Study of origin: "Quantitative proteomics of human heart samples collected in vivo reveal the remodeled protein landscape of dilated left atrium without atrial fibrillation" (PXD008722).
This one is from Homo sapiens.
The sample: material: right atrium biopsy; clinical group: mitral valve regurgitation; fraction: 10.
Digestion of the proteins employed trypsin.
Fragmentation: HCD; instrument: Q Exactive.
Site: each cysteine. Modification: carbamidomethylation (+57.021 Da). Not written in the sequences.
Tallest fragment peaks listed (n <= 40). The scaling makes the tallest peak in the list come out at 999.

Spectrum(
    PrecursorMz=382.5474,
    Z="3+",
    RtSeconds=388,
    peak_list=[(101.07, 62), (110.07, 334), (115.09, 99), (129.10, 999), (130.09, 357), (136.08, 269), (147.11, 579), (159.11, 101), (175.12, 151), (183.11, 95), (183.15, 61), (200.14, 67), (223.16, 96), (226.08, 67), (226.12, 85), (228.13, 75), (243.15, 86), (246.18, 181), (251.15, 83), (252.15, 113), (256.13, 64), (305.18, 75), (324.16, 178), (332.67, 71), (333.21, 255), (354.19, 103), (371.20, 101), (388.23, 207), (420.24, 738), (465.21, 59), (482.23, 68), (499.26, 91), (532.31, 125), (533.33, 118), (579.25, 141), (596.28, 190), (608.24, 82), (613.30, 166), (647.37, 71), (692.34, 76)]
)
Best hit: KNQQNISSVK (99%)
Modified residues: none
Calculated monoisotopic mass: 1144.6200 Da
Explained intensity: 62%
Bonds covered: 8 of 9
Fragment assignments: 129.10: y1-H2O; 420.24: y4; 147.11: y1; 130.09: y1-NH3; 333.21: y3; 596.28: b5-NH3; 246.18: y2; 613.30: b5; 533.33: y5; 371.20: b3; 499.26: b4; 243.15: b2; 226.12: b2-NH3; 228.13: NI internal; 647.37: y6; 482.23: b4-NH3; 200.14: NI-CO internal; 101.07: Q immonium